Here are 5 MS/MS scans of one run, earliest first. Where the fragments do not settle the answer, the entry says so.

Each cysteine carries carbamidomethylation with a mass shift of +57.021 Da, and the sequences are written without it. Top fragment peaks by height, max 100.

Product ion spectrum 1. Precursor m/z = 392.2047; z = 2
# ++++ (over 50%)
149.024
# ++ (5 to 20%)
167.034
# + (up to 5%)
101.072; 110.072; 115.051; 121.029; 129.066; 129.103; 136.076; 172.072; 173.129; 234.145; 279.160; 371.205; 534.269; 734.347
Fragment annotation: none
Proposed sequence: unidentified

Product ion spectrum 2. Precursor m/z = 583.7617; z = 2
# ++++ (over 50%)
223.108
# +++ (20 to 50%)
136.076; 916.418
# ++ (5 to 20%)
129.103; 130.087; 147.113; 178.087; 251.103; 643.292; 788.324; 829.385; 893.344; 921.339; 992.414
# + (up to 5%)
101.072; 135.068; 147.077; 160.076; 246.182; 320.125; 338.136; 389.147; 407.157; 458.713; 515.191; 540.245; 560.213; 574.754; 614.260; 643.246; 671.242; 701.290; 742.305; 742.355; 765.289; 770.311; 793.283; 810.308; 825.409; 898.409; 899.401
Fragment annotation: none
Proposed sequence: unidentified

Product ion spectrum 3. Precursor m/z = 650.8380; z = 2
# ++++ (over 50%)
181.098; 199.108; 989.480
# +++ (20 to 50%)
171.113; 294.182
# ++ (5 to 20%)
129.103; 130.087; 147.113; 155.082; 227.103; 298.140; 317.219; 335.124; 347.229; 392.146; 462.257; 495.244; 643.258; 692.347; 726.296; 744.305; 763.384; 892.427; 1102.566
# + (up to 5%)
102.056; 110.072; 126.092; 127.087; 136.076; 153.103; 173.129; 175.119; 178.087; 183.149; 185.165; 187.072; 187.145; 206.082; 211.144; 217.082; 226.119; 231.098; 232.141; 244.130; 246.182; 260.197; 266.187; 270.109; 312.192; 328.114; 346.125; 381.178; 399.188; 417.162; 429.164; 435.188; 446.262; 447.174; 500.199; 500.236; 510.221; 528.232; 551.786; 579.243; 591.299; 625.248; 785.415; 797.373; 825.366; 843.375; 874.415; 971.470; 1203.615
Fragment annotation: none
Proposed sequence: unknown

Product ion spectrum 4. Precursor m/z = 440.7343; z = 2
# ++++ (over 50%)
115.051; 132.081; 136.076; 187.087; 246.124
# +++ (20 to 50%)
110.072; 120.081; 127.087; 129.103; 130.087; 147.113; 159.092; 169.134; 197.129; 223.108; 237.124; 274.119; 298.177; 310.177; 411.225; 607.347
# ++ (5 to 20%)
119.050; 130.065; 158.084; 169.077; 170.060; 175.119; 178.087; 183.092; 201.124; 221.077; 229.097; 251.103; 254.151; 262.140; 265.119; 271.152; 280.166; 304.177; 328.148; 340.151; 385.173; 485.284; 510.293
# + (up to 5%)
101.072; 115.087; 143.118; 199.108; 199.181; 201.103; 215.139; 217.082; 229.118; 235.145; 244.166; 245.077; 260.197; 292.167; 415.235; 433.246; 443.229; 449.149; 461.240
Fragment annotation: none
Proposed sequence: no reliable match

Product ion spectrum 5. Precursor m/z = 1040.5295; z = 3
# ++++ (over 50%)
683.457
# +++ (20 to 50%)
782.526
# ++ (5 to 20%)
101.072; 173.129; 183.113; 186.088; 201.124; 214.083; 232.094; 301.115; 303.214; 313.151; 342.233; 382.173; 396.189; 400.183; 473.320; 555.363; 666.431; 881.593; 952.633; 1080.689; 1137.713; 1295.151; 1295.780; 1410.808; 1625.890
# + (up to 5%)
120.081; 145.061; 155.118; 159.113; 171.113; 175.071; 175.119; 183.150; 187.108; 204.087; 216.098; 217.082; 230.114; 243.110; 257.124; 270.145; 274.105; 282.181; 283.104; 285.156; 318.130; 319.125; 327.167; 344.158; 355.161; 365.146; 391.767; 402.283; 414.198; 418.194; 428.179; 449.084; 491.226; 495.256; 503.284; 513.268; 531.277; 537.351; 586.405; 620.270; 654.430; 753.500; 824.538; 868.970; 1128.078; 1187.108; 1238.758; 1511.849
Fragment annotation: none
Proposed sequence: unknown

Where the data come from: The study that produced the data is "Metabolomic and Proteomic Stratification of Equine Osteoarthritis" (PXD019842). Species of origin: Equus caballus. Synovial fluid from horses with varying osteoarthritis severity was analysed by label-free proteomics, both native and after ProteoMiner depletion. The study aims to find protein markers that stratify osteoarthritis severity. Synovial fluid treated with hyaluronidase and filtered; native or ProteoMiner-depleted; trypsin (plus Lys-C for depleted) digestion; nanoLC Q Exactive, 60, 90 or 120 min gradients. Conditions of this sample: material: synovial fluid; extract: ProteoMiner depleted. Digestion: trypsin. Analysis was carried out on Q Exactive.